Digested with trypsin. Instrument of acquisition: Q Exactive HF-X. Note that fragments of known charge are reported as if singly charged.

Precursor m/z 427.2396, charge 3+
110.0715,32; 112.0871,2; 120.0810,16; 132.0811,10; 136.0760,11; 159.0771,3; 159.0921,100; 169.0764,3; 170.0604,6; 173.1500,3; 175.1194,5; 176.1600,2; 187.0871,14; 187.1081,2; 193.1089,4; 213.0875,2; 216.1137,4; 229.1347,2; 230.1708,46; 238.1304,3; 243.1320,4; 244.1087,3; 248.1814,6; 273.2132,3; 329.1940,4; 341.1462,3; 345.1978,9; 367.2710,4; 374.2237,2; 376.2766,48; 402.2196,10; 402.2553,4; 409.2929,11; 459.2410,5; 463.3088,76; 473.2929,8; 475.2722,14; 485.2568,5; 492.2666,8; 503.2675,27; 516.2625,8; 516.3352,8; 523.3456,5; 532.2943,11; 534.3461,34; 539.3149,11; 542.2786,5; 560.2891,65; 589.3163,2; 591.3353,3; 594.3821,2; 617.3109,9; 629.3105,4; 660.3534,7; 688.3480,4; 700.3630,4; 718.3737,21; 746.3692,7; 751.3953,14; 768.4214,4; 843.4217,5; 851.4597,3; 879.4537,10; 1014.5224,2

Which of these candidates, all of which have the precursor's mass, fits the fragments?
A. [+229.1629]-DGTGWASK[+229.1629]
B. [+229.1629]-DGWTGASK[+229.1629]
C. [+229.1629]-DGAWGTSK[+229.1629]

Option: A; peptide: [+229.1629]-DGTGWASK[+229.1629].

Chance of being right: 0.99
Ion assignments: 159.0771 = internal GT, 159.0921 = imm(W), 216.1137 = internal GW-CO, 230.1708 = whole tag, 244.1087 = internal GW, 345.1978 = b1, 374.2237 = a2, 376.2766 = y1, 402.2196 = b2, 463.3088 = y2, 475.2722 = a3, 485.2568 = b3-H2O, 503.2675 = b3, 516.3352 = y3-H2O, 532.2943 = a4, 534.3461 = y3, 542.2786 = b4-H2O, 560.2891 = b4, 718.3737 = a5, 746.3692 = b5